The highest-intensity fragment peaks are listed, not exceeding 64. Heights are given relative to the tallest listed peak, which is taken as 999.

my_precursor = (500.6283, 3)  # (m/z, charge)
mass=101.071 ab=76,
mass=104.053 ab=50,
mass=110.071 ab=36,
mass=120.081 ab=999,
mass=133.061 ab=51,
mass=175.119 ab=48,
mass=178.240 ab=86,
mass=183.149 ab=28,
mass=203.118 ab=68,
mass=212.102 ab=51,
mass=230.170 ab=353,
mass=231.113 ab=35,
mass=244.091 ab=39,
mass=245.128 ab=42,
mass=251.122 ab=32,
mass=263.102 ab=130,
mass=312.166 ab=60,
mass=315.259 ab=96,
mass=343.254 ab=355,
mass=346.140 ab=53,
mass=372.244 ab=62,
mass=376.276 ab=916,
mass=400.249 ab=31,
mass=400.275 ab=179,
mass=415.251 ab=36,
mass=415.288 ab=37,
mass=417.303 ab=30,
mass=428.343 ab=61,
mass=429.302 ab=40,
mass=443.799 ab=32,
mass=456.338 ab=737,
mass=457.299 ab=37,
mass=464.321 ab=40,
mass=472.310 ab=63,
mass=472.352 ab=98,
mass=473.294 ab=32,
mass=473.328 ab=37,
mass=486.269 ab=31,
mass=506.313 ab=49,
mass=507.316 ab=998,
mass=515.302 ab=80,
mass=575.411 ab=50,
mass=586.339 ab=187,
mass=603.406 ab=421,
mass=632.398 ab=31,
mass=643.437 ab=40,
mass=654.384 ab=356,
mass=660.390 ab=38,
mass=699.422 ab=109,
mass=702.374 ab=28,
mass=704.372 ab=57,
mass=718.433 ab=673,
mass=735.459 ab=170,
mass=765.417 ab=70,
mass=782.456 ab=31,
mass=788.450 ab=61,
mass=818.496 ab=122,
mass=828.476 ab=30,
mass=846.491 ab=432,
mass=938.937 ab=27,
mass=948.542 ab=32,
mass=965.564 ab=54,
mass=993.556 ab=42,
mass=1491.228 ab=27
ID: [TMT6plex]-LLFDQFMK[TMT6plex] [99%]
Formula: C66[13C]8H116N12[15N]2O16S | Calculated mass: 1498.8624 Da | Precursor error: +0.5 ppm | Intensity explained: 75% | Protein match: Acyl-coenzyme A thioesterase THEM4 (THEM4, A0ABI7ZE61) | Species: Felis catus | Precursor neutral mass: 1498.863 Da | Residues the ladder does not order: none
Peak identities: 101.071 = immonium Q | 104.053 = immonium M | 120.081 = immonium F | 230.170 = intact tag | 244.091 = int DQ | 263.102 = int FD | 315.259 = a1 | 343.254 = b1 | 376.276 = y1 | 428.343 = a2 | 456.338 = b2 | 507.316 = y2 | 575.411 = a3 | 603.406 = b3 | 654.384 = y3 | 718.433 = b4 | 765.417 = y4-NH3 | 818.496 = a5 | 828.476 = b5-H2O | 846.491 = b5 | 965.564 = a6 | 993.556 = b6

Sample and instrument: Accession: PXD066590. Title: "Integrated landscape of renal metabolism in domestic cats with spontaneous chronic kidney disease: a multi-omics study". The sample was sourced from Felis catus. Conditions of this sample: material: kidney medulla. The peptides result from digestion with trypsin. Measurements were performed with Orbitrap Fusion Lumos as the instrument.